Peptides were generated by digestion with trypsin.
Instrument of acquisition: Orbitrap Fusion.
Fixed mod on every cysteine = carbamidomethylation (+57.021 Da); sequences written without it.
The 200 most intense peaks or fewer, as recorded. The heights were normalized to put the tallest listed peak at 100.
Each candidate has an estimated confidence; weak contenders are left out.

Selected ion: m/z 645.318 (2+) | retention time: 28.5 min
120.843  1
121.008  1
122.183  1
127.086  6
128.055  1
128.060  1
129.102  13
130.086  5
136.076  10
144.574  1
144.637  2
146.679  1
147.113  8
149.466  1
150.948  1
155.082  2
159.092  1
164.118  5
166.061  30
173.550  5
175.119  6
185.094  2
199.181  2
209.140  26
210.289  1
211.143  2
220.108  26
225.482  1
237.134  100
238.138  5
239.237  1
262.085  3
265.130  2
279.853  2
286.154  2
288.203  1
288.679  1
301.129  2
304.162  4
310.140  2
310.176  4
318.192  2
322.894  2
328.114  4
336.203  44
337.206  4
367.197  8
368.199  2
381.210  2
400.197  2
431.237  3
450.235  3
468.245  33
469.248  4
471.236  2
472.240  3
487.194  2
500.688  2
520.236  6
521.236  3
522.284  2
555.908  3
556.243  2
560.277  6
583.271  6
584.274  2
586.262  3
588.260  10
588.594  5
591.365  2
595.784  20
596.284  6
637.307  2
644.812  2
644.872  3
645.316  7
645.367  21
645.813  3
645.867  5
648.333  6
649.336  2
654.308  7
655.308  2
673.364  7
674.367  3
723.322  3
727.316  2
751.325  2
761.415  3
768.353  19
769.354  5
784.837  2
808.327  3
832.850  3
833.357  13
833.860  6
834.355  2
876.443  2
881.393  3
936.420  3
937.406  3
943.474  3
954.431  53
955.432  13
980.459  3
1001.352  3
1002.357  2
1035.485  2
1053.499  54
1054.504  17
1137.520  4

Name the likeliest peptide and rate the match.
VHVWNADTGYK
Probability correct: 99%
Other contenders: none close

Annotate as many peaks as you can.
b2	237.134
y9	1053.499
y8	954.431
b3	336.203
y4	468.245
a2	209.140
y10 2+	595.784
y7	768.353
y9 isotope	1054.504
y1-H2O	129.102
y8 isotope	955.432
Y immonium	136.076
y3	367.197
y1	147.113
parent 2+	645.316
y6	654.308
y5	583.271
y10 2+ isotope	596.284
b2 isotope	238.138
y1-NH3	130.086
y7 isotope	769.354
y2	310.176
y4 isotope	469.248
b3 isotope	337.206
b9	980.459
y8-NH3	937.406
y4-H2O	450.235
parent 2+ isotope	645.813
y8-H2O	936.420
y7-NH3	751.325
y6 isotope	655.308
y9-H2O	1035.485
internal VWN	400.197
y5 isotope	584.274
internal VW	286.154
internal WNAD	487.194
internal VWNA	471.236
internal WN	301.129
b4	522.284
b3-H2O	318.192
y3 isotope	368.199
W immonium	159.092

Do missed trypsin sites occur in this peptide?
Missed cleavages: none.

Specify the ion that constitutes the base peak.
The identity of the m/z 237.134 peak is b2: the first 2 residues (VH), charge 1+.